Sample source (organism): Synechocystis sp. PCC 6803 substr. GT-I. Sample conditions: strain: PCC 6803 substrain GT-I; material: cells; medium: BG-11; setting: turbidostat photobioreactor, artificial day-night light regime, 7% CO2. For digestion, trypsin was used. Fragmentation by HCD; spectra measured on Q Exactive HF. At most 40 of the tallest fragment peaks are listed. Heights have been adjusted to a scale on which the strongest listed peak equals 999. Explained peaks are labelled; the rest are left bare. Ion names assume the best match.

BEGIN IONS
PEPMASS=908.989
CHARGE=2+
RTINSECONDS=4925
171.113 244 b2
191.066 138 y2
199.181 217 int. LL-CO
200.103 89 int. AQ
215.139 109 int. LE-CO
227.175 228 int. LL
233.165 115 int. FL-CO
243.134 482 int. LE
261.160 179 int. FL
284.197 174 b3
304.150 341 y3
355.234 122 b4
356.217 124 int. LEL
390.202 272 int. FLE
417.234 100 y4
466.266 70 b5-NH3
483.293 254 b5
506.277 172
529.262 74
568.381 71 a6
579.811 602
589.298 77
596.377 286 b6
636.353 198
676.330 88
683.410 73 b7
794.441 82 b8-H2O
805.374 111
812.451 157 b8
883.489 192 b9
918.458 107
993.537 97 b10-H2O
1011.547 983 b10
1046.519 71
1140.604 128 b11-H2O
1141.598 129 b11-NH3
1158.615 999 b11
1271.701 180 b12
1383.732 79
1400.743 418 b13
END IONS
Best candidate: LGIAQLSEAQFLELLGD [99%]
PTMs: none
Theoretical neutral mass: 1815.9618 Da
Bonds covered: 14 of 16
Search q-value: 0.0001
Protein match: DNA ligase (lig, P73196)
Protein's organism: Synechocystis sp.
Neutral mass: 1815.963 Da